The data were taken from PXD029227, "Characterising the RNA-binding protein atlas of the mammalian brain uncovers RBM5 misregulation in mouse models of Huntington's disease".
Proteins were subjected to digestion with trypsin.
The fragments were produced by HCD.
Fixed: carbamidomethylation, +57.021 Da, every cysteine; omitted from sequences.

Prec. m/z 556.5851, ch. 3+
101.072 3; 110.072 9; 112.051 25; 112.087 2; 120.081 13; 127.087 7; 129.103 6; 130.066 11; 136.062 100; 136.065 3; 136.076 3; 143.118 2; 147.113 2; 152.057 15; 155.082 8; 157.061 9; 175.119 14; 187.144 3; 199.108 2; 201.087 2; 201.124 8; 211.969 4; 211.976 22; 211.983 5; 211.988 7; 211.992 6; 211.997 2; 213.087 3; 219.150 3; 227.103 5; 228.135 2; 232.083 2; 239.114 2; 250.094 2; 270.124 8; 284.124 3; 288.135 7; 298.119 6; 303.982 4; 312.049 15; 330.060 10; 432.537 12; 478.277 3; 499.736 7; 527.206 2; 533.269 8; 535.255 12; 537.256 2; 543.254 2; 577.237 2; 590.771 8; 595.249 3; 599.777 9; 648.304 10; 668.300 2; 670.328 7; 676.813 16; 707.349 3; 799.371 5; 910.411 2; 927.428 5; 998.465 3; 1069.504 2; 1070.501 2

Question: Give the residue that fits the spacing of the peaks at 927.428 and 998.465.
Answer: The spacing comes out at 71.037. That corresponds to alanine (A), residue mass 71.037.

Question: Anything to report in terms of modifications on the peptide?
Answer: No, none to report.

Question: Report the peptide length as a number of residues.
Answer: Peptide length = 15 residues.

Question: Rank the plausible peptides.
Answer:
- EWGPEAAQEHGEATR	99%

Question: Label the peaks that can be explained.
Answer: 175.12 (y1+), 533.27 (y5+), 670.33 (y6+), 799.37 (y7+), 927.43 (y8+), 998.47 (y9+), 499.74 (y9++), 1069.50 (y10+), 535.26 (y10++), 599.78 (y11++), 648.30 (y12++), 432.54 (y12+++), 676.81 (y13++), 910.41 (y8-NH3+), 590.77 (y11-H2O++), 668.30 (y13-NH3++), 298.12 (b2-H2O+), 288.14 (a2+), 284.12 (internal GPE), 101.07 (immonium Q), 110.07 (immonium H), 112.09 (immonium R-NH3), 1070.50 (y10+ isotope)